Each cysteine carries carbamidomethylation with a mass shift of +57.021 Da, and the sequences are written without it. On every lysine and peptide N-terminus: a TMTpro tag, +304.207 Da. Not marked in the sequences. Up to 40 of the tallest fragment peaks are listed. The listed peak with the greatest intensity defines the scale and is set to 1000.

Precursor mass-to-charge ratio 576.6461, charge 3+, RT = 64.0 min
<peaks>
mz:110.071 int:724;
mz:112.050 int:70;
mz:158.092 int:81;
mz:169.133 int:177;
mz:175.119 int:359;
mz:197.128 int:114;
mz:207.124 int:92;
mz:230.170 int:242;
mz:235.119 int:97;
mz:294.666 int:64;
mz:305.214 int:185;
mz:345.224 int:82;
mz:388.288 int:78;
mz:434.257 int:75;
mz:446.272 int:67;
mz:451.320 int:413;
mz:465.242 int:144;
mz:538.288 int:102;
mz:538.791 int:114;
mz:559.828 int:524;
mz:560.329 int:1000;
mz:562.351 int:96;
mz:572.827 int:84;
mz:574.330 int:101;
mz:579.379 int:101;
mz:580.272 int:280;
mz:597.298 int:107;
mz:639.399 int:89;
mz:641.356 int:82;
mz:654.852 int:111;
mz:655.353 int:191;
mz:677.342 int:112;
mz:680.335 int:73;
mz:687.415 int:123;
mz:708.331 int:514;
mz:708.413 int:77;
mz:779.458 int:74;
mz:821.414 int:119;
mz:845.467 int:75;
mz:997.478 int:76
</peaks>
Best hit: CDQLQAEQK (confidence 0.99)
Modified residues: only the fixed ones
Elemental formula: C60[13C]14H124N16[15N]4O24S
Monoisotopic mass: 1726.9169 Da
Precursor mass error: -0.3 ppm
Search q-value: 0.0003
Source protein: Tax1-binding protein 1 (TAX1BP1, Q86VP1)
Position in protein: 196-204
Species: Homo sapiens
Precursor neutral mass: 1726.916 Da
Stretches of unproven order: A6-E7
Annotated peaks:
305.214 → cleaved tag
451.320 → y1
465.242 → b1
562.351 → y2-NH3
579.379 → y2
580.272 → b2
680.335 → a3
708.331 → b3
779.458 → y4
821.414 → b4

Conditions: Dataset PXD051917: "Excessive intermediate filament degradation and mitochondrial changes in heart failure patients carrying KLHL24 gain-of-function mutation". Species: Homo sapiens. Digested with trypsin. Instrument: Orbitrap Exploris 480, HCD.